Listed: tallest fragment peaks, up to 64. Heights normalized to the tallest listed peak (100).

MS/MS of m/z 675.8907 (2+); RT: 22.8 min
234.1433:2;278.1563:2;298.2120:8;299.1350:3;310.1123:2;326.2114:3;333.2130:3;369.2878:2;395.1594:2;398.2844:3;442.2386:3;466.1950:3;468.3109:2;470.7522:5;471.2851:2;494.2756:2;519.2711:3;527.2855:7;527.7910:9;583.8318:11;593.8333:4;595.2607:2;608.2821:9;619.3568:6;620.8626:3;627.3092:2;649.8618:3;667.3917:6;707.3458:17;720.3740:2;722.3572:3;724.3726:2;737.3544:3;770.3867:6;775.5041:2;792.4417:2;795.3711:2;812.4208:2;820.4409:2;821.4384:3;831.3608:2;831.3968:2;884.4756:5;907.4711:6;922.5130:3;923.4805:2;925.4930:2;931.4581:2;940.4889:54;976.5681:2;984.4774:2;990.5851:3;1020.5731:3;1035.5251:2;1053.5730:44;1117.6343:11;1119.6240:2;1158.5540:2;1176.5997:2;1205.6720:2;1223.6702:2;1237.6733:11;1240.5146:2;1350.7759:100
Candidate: LAILGIHNE[+57.0215]VSK [uncertain] or LAILGIH[+57.0215]NEVSK [uncertain]
Same sequence; the site is what is uncertain.
Organism: Mus musculus
Identified fragments for the leading candidate:
234.1433:2 = y2;278.1563:2 = ?;298.2120:8 = b3;299.1350:3 = ?;310.1123:2 = ?;326.2114:3 = ?;333.2130:3 = y3;369.2878:2 = ?;395.1594:2 = ?;398.2844:3 = ?;442.2386:3 = y7^2+;466.1950:3 = ?;468.3109:2 = b5;470.7522:5 = y8^2+;471.2851:2 = ?;494.2756:2 = ?;519.2711:3 = y4;527.2855:7 = y9^2+;527.7910:9 = ?;583.8318:11 = y10^2+;593.8333:4 = b11-18^2+;595.2607:2 = ?;608.2821:9 = ?;619.3568:6 = y11^2+;620.8626:3 = ?;627.3092:2 = ?;649.8618:3 = ?;667.3917:6 = ?;707.3458:17 = ?;720.3740:2 = ?;722.3572:3 = ?;724.3726:2 = ?;737.3544:3 = ?;770.3867:6 = y6;775.5041:2 = ?;792.4417:2 = ?;795.3711:2 = ?;812.4208:2 = ?;820.4409:2 = ?;821.4384:3 = ?;831.3608:2 = ?;831.3968:2 = ?;884.4756:5 = ?;907.4711:6 = ?;922.5130:3 = ?;923.4805:2 = ?;925.4930:2 = ?;931.4581:2 = ?;940.4889:54 = y8;976.5681:2 = ?;984.4774:2 = ?;990.5851:3 = ?;1020.5731:3 = ?;1035.5251:2 = ?;1053.5730:44 = y9;1117.6343:11 = b10;1119.6240:2 = ?;1158.5540:2 = ?;1176.5997:2 = ?;1205.6720:2 = ?;1223.6702:2 = ?;1237.6733:11 = y11;1240.5146:2 = ?;1350.7759:100 = prec

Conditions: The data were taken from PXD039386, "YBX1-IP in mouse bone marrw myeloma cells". Species of origin: Mus musculus. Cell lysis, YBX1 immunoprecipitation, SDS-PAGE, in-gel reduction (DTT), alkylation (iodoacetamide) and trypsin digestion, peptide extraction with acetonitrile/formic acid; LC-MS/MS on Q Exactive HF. The sample: material: bone marrow myeloma cells; treatment: immunoprecipitation with anti-YBX1 antibody; extract: YBX1 immunoprecipitate, in-gel trypsin digest. The proteins underwent trypsin digestion. Acquired on Q Exactive HF with CID.